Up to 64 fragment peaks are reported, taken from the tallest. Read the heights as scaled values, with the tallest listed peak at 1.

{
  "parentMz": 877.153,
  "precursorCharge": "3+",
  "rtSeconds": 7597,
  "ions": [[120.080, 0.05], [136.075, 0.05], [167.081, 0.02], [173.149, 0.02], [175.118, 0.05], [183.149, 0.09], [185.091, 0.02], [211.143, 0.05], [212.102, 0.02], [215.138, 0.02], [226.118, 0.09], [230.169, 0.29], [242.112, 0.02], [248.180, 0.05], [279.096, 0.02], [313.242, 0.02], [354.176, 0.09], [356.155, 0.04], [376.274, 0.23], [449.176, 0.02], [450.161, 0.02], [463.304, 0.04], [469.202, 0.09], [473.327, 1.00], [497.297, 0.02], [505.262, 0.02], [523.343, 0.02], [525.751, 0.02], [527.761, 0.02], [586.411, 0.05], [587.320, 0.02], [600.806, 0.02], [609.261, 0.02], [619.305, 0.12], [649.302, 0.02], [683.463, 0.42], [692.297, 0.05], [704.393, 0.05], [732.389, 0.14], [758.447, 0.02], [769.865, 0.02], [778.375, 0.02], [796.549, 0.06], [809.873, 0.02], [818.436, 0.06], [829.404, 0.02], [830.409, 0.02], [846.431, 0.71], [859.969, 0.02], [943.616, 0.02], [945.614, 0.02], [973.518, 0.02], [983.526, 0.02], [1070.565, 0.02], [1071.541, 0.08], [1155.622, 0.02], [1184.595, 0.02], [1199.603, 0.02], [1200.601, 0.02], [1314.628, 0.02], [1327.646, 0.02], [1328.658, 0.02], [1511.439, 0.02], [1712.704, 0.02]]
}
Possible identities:
#1 (+229.16)-SGMNLNPQQDGTTLFIPIPK(+229.16) - 99%
Chemical formula: C112[13C]8H195N27[15N]2O34S
Backbone bonds with an ion: 13 of 19
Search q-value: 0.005
From protein: Ribosome-recycling factor, mitochondrial (mRRF1, Q8T0M6)
Taxon: Drosophila melanogaster
Measured neutral mass: 2628.437 Da
Order not fixed by the main ion series: S1-M3, P7-Q8, G11-L14
Ion assignments:
376.274,y1 +K(+229.16)
473.327,y2 +P
586.411,y3 +I
683.463,y4 +P
796.549,y5 +I
943.616,y6 +F
505.262,b3 +(+229.16)-SGM
619.305,b4 +N
732.389,b5 +L
846.431,b6 +N
1071.541,b8 +PQ
1199.603,b9 +Q
1314.628,b10 +D
829.404,b6-NH3
704.393,a5
818.436,a6
183.149,internal IP-CO
211.143,internal IP
212.102,internal NP
215.138,internal TL
226.118,internal PQ
354.176,internal PQQ
469.202,internal PQQD
120.080,immonium F
230.169,tag ion
830.409,b6-NH3 M+1
1200.601,b9 M+1

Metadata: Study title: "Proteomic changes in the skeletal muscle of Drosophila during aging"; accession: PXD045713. The specimen is from Drosophila melanogaster. Protein digestion was performed with trypsin. Run on Orbitrap Fusion, fragmented with HCD.